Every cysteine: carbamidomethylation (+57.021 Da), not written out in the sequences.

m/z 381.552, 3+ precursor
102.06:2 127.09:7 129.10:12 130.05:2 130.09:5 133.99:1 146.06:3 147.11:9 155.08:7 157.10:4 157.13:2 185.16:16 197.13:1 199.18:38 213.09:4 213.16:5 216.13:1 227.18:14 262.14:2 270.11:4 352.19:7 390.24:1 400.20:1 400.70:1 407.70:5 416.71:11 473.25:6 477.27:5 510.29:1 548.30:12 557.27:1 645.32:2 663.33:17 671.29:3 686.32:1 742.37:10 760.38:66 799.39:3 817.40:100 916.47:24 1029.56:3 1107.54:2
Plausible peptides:
* ILVGPDASKDK: firm, 99%
Formula: C50H87N13O17 | Theoretical neutral mass: 1141.6343 Da | Cleavages seen: 10 of 10 | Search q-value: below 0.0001 | Source protein: Cell division protein DedD (dedD, P09549) | Taxon: Escherichia coli
Annotated peaks: 127.09 [int. GP-28], 129.10 [y1-18], 130.09 [y1-17], 147.11 [y1], 155.08 [int. GP], 157.10 [int. VG], 185.16 [int. LV-28], 199.18 [a2], 213.09 [int. PD], 213.16 [int. LV], 216.13 [int. SK], 227.18 [b2], 262.14 [y2], 270.11 [int. GPD], 390.24 [y3], 400.20 [y8-18^2], 477.27 [y4], 548.30 [y5], 645.32 [y6-18], 663.33 [y6], 742.37 [y7-18], 760.38 [y7], 799.39 [y8-18], 817.40 [y8], 916.47 [y9], 1029.56 [y10]

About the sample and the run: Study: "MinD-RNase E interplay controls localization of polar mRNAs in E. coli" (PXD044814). The sample is from Escherichia coli. The sample: strain: chi1488 (minicell-producing); material: minicells (cell poles); extract: anti-GFP pull-down of MS2-GFP-bound RNA, on-bead tryptic digest. Proteolysis: trypsin. Source instrument: Q Exactive Plus. Peaks come from MaxQuant's processed lists, in which most multiply charged fragments are given as 1+.